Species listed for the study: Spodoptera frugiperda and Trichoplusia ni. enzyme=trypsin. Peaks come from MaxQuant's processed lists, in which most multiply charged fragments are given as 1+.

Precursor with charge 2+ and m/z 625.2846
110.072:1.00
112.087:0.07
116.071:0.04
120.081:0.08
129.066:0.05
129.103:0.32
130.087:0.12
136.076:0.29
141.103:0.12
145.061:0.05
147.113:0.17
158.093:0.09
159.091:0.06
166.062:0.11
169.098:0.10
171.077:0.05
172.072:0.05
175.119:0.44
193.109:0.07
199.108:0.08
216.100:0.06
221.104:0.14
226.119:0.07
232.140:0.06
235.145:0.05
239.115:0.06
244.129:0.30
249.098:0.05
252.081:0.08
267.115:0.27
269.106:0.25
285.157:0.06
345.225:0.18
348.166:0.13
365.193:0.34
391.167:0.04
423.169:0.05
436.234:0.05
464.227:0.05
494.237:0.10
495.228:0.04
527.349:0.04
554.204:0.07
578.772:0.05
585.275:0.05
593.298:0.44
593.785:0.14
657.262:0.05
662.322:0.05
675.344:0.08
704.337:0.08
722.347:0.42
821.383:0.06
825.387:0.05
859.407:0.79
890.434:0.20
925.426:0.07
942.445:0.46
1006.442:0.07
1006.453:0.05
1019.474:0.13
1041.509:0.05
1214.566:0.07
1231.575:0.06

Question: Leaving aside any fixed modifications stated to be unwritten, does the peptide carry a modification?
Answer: Yes: oxidation on M4 and oxidation to kynurenine on W9.

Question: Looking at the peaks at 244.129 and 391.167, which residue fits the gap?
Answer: The step is 147.038; methionine (M) with oxidation has residue mass 147.035 and matches it.

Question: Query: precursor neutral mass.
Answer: That works out to 1248.555 Da: (m/z − 1.00728) × 2.

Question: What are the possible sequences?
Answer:
- SGVM[Oxidation]HEVEW[Trp->Kynurenin]R - high, 90%

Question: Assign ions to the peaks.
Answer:
110.072: immonium H
112.087: immonium R-NH3
145.061: b(2)
158.093: y(1)-NH3
159.091: immonium W
175.119: y(1)
226.119: b(3)-H2O
244.129: b(3)
348.166: y(2)-NH3
365.193: y(2)
391.167: b(4)
464.227: b(5)-CH4SO
494.237: y(3)
657.262: b(6)
704.337: y(5)-H2O
722.347: y(5)
821.383: b(8)-CH4SO
859.407: y(6)
942.445: y(7)-CH4SO
1006.442: y(7)
1041.509: y(8)-CH4SO